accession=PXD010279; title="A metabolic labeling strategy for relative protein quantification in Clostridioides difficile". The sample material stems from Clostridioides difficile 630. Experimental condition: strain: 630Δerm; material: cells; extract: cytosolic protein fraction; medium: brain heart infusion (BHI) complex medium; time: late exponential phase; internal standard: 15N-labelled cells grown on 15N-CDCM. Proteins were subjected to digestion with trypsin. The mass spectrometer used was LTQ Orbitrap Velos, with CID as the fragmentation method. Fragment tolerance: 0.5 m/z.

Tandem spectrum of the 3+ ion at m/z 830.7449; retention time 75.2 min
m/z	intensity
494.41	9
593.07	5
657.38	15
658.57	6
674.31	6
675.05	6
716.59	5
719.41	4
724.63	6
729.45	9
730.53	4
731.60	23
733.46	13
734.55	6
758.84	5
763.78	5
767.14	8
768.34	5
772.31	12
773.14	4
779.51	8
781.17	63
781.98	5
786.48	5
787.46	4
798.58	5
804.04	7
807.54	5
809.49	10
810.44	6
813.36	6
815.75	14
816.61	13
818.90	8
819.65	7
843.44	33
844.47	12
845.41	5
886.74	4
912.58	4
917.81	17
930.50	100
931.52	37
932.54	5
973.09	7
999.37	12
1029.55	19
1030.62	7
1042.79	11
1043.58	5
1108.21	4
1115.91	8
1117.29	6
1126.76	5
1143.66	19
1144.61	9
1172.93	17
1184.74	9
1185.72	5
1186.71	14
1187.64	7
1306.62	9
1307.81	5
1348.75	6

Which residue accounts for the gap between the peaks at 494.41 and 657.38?
A gap of 162.97 fits tyrosine (Y), residue mass 163.06.

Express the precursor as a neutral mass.
M = (m/z − 1.00728) × 3 = 2489.213 Da.

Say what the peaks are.
494.41	y4
657.38	y5
786.48	y6
843.44	y7
930.50	y8
1029.55	y9
1143.66	y10
1306.62	y11
886.74	y16++
719.41	b6
1184.74	b11
593.07	b11++
731.60	b13++
781.17	b14++
917.81	b17++
999.37	b18++
1042.79	b19++
1115.91	b20++
1172.93	b21++
658.57	y5 13C
844.47	y7 13C
931.52	y8 13C
1030.62	y9 13C
1144.61	y10 13C
1185.72	b11 13C
1307.81	y11 13C

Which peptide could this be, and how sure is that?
{"VKDNFDLPLAAYNVSGEYSM(+15.99)LK": "very strong"}

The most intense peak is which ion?
The signal at m/z 930.50 is annotated y8: the last 8 residues (SGEYSMLK), charge 1+.